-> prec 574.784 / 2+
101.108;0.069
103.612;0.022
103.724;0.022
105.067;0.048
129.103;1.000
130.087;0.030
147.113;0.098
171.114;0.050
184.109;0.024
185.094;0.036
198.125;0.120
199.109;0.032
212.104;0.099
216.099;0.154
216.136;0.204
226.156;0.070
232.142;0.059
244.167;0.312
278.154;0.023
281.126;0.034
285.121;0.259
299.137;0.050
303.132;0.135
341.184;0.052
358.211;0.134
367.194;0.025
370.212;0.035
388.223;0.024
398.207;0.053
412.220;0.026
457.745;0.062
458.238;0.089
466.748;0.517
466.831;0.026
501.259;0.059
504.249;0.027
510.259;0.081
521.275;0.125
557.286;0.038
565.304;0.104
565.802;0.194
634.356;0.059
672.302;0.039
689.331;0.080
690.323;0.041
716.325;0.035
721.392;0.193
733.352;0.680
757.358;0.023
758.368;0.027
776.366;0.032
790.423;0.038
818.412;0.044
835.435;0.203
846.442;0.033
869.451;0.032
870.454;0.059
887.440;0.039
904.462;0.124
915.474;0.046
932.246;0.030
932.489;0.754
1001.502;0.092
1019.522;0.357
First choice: SQSIPSTTDGR - very likely
Calculated monoisotopic mass: 1147.5469 Da | Bond coverage: 4 of 10 | Measured neutral mass: 1147.553 Da
Matched peaks:
216.10,b2
232.14,y2
285.12,b3-H2O
303.13,b3
398.21,b4-H2O
458.24,y9-H2O 2+
716.33,y7-NH3
733.35,y7
846.44,y8

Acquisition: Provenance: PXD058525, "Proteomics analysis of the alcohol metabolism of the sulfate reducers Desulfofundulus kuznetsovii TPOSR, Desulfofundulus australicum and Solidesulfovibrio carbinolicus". Sample conditions: material: cells; genotype: wild type; treatment: electron donor: methanol; dose: 20 mM; medium: sulfate basal medium with cobalt and vitamin B12; time: mid-exponential phase. Protease used: trypsin. Mass spectrometer Orbitrap Exploris 480, fragmentation HCD.